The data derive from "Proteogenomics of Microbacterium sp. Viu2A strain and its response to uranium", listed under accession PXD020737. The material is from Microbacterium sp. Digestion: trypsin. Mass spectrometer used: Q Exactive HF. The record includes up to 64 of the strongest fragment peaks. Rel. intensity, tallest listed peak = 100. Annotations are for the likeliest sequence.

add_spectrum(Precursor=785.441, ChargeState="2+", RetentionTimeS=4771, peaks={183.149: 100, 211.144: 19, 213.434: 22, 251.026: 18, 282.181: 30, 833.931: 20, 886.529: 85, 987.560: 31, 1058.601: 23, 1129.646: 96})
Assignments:
886.529 → y8
987.560 → y9 +T
1058.601 → y10 +A
1129.646 → y11 +A
183.149 → PI-CO internal
211.144 → PI internal
282.181 → PIA internal
Proposed sequence: ETPIAATPTTLVLDK
Posterior probability: 90%
Calculated monoisotopic mass: 1568.8661 Da
Intensity explained: 87%
Bond coverage: 4 of 14
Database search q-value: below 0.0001
Source protein: Thiol-disulfide isomerase (MLI01_20600, A0A4Y4B5P8)
Measured neutral mass: 1568.867 Da
Order taken from the database: E1-I4, P8-K15